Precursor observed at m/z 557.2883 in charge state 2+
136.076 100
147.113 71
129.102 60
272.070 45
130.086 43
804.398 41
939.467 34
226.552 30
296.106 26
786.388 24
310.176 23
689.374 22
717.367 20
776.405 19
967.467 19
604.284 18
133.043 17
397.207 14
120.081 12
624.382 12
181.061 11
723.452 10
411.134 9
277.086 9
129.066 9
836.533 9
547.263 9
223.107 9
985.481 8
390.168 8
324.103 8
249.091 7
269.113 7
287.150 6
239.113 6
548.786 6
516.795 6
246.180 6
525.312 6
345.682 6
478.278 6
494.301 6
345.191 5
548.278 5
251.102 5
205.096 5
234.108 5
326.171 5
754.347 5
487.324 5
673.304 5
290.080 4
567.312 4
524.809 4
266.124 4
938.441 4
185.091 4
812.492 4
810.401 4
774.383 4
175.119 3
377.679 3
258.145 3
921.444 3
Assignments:
y1 +K 147.11
y2 +Y 310.18
y3 +S 397.21
y5 +GI 567.31
y7 +NE 810.40
b4 547.26
b5 +G 604.28
b6 +I 717.37
b7 +S 804.40
b8 +Y 967.47
y1-H2O 129.10
y1-NH3 130.09
b2-NH3 287.15
b7-H2O 786.39
a6 689.37
a7 776.41
a8 939.47
p-H2O++ 548.28
internal SY-CO 223.11
internal SY 251.10
internal GIS 258.15
F immonium 120.08
Y immonium 136.08
Call: FRNEGISYK [99%]
Theoretical neutral mass: 1112.5615 Da; Mass error: +0.5 ppm; Matched intensity: 62%; Bond coverage: 6 of 8; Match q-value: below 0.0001; Protein match: Lysine--tRNA ligase (lysS, H9UDF1); Protein positions: 246-254; Cleavage: one end was not made by the enzyme; Residues the ladder does not order: F1-R2, N3-E4

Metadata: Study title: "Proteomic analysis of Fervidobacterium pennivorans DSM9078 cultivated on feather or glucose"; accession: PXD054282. Material from Fervidobacterium pennivorans DSM 9078 was analysed. Experimental condition: strain: DSM 9078; genome: CP003260. Enzyme: trypsin. The peptides were measured on Orbitrap Exploris 480.